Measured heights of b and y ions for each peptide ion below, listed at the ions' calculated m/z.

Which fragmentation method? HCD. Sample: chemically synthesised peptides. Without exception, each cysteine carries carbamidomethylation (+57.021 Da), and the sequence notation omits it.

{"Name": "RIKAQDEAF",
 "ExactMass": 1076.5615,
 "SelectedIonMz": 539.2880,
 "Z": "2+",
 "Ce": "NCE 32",
 "mzs": [166.086, 235.166, 237.123, 270.192, 299.195, 356.709, 366.166, 398.287, 421.230, 456.749, 469.325, 481.193, 597.383, 609.251, 712.410, 808.384, 841.453, 912.490],
 "intensities": [92.0, 1.0, 51.0, 36.0, 15.0, 73.0, 2.0, 31.0, 59.0, 100.0, 28.0, 1.0, 47.0, 2.0, 51.0, 2.0, 47.0, 27.0],
 "label": ["y1+", "b4++", "y2+", "b2+", "b5++", "b6++", "y3+", "b3+", "b7++", "b8++", "b4+", "y4+", "b5+", "y5+", "b6+", "y7+", "b7+", "b8+"]}

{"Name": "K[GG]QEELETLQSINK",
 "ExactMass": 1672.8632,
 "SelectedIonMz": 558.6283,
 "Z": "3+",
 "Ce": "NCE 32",
 "mzs": [147.113, 250.627, 261.156, 295.169, 351.711, 371.204, 371.690, 374.240, 402.235, 436.211, 461.272, 486.735, 500.246, 589.330, 629.289, 652.341, 702.414, 742.373, 803.462, 871.416, 932.505, 972.463, 1045.589, 1085.547],
 "intensities": [18.0, 1.0, 60.0, 3.0, 6.0, 19.0, 2.0, 20.0, 3.0, 4.0, 79.0, 7.0, 25.0, 100.0, 80.0, 1.0, 53.0, 61.0, 64.0, 30.0, 16.0, 27.0, 2.0, 4.0],
 "label": ["y1+", "b3++", "y2+", "y5++", "y6++", "b2+", "b5++", "y3+", "y7++", "b6++", "y4+", "b7++", "b3+", "y5+", "b4+", "y11++", "y6+", "b5+", "y7+", "b6+", "y8+", "b7+", "y9+", "b8+"]}

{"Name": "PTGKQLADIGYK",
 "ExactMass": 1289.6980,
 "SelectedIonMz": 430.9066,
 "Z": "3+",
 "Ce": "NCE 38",
 "mzs": [147.113, 192.616, 199.108, 256.129, 256.645, 298.158, 310.176, 313.187, 348.706, 367.198, 384.224, 406.219, 480.282, 512.283, 518.295, 595.309, 597.330, 625.367, 666.346, 696.404, 779.430, 811.431, 907.488],
 "intensities": [100.0, 4.0, 28.0, 10.0, 5.0, 1.0, 57.0, 8.0, 1.0, 99.0, 19.0, 6.0, 59.0, 10.0, 2.0, 21.0, 1.0, 2.0, 24.0, 2.0, 16.0, 3.0, 5.0],
 "label": ["y1+", "b4++", "b2+", "b3+", "b5++", "y5++", "y2+", "b6++", "b7++", "y3+", "b4+", "b8++", "y4+", "b5+", "y9++", "y5+", "y11++", "b6+", "y6+", "b7+", "y7+", "b8+", "y8+"]}

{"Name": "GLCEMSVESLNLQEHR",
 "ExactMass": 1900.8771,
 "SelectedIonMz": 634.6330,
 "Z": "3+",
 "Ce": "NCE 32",
 "mzs": [171.113, 175.119, 312.178, 331.143, 341.685, 398.707, 441.220, 455.249, 460.186, 498.765, 563.286, 569.279, 612.820, 656.336, 682.363, 721.856, 786.378, 796.406, 866.393, 909.490, 996.522, 1125.565, 1224.633, 1311.665, 1442.706],
 "intensities": [36.0, 42.0, 50.0, 27.0, 4.0, 7.0, 35.0, 3.0, 3.0, 19.0, 36.0, 65.0, 26.0, 53.0, 46.0, 45.0, 21.0, 100.0, 39.0, 31.0, 89.0, 94.0, 20.0, 25.0, 8.0],
 "label": ["b2+", "y1+", "y2+", "b3+", "y5++", "y6++", "y3+", "y7++", "b4+", "y8++", "y9++", "y4+", "y10++", "y11++", "y5+", "y12++", "y13++", "y6+", "y14++", "y7+", "y8+", "y9+", "y10+", "y11+", "y12+"]}

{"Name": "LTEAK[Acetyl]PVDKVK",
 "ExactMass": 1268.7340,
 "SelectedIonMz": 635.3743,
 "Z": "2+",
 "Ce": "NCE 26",
 "mzs": [147.113, 215.139, 374.276, 415.219, 463.787, 528.308, 578.832, 585.324, 685.424, 855.530, 926.567, 1055.609, 1123.636],
 "intensities": [15.0, 8.0, 5.0, 17.0, 7.0, 30.0, 36.0, 16.0, 100.0, 17.0, 27.0, 22.0, 5.0],
 "label": ["y1+", "b2+", "y3+", "b4+", "y8++", "y9++", "y10++", "b5+", "y6+", "y7+", "y8+", "y9+", "b10+"]}

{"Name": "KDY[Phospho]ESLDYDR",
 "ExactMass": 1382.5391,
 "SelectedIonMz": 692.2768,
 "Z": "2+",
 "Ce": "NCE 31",
 "mzs": [175.119, 244.129, 290.146, 453.209, 487.159, 568.236, 616.201, 681.320, 703.233, 768.352, 816.318, 897.395, 931.344, 1094.408, 1140.425, 1209.435, 1255.451],
 "intensities": [69.0, 13.0, 10.0, 93.0, 10.0, 33.0, 13.0, 21.0, 8.0, 51.0, 9.0, 26.0, 43.0, 5.0, 49.0, 20.0, 100.0],
 "label": ["y1+", "b2+", "y2+", "y3+", "b3+", "y4+", "b4+", "y5+", "b5+", "y6+", "b6+", "y7+", "b7+", "b8+", "y8+", "b9+", "y9+"]}

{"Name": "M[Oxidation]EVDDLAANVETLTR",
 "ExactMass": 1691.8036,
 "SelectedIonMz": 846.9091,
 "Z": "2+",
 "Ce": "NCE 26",
 "mzs": [175.119, 276.167, 277.085, 376.154, 389.251, 490.298, 491.181, 606.208, 619.341, 708.870, 718.409, 719.292, 790.329, 832.452, 861.366, 903.489, 974.527, 1074.477, 1087.611, 1202.638, 1304.568, 1317.664, 1416.733],
 "intensities": [7.0, 14.0, 47.0, 58.0, 8.0, 18.0, 19.0, 25.0, 31.0, 1.0, 17.0, 23.0, 22.0, 45.0, 11.0, 87.0, 100.0, 9.0, 25.0, 20.0, 2.0, 54.0, 21.0],
 "label": ["y1+", "y2+", "b2+", "b3+", "y3+", "y4+", "b4+", "b5+", "y5+", "y13++", "y6+", "b6+", "b7+", "y7+", "b8+", "y8+", "y9+", "b10+", "y10+", "y11+", "b12+", "y12+", "y13+"]}

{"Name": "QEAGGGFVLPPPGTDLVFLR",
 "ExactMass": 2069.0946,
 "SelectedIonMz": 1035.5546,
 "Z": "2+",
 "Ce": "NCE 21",
 "mzs": [175.119, 435.271, 606.343, 647.278, 746.347, 859.431, 907.004, 956.484, 1017.573, 1114.625, 1211.678, 1324.762, 1423.831, 1570.899],
 "intensities": [2.0, 2.0, 4.0, 4.0, 13.0, 55.0, 2.0, 3.0, 3.0, 6.0, 100.0, 14.0, 5.0, 1.0],
 "label": ["y1+", "y3+", "y11++", "b7+", "b8+", "b9+", "y18++", "b10+", "y9+", "y10+", "y11+", "y12+", "y13+", "y14+"]}

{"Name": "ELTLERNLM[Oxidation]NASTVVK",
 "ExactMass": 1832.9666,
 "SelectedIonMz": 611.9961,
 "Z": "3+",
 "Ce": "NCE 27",
 "mzs": [147.113, 173.128, 243.134, 246.181, 344.182, 433.226, 446.297, 489.768, 533.329, 604.366, 624.840, 689.361, 718.409, 742.409, 745.903, 796.427, 852.969, 856.452, 865.445, 969.536],
 "intensities": [15.7, 2.4, 13.3, 6.0, 4.8, 4.8, 2.4, 4.8, 14.5, 9.6, 24.1, 55.4, 25.3, 1.2, 36.1, 100.0, 2.4, 2.4, 10.8, 1.2],
 "label": ["y1+", "y3++", "b2+", "y2+", "b3+", "y8++", "y4+", "y9++", "y5+", "y6+", "y11++", "y12++", "y7+", "b6+", "y13++", "y14++", "y15++", "b7+", "y8+", "b8+"]}

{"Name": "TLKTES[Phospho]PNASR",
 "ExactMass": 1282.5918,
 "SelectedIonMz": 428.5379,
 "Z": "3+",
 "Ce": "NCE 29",
 "mzs": [175.119, 215.139, 262.151, 272.646, 333.188, 343.234, 447.231, 535.237, 544.284, 591.779, 941.372],
 "intensities": [23.0, 43.0, 38.0, 21.0, 94.0, 7.0, 100.0, 35.0, 37.0, 6.0, 10.0],
 "label": ["y1+", "b2+", "y2+", "y5++", "y3+", "b3+", "y4+", "y9++", "y5+", "y10++", "y8+"]}

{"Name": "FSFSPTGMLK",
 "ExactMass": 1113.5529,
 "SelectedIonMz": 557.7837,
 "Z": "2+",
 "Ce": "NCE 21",
 "mzs": [147.113, 235.108, 260.197, 323.683, 382.176, 440.733, 448.259, 469.208, 484.250, 646.359, 733.391, 855.371, 880.460, 967.492],
 "intensities": [6.0, 64.0, 4.0, 6.0, 6.0, 20.0, 3.0, 16.0, 5.0, 60.0, 54.0, 1.0, 100.0, 33.0],
 "label": ["y1+", "b2+", "y2+", "y6++", "b3+", "y8++", "y4+", "b4+", "y9++", "y6+", "y7+", "b8+", "y8+", "y9+"]}

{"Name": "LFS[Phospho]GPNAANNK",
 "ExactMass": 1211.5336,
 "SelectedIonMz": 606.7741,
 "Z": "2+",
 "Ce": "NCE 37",
 "mzs": [147.113, 261.156, 364.688, 375.199, 428.158, 446.236, 517.273, 631.316, 728.369, 767.312, 785.390, 952.388],
 "intensities": [77.0, 100.0, 41.0, 81.0, 9.0, 81.0, 61.0, 53.0, 82.0, 8.0, 62.0, 12.0],
 "label": ["y1+", "y2+", "y7++", "y3+", "b3+", "y4+", "y5+", "y6+", "y7+", "b7+", "y8+", "y9+"]}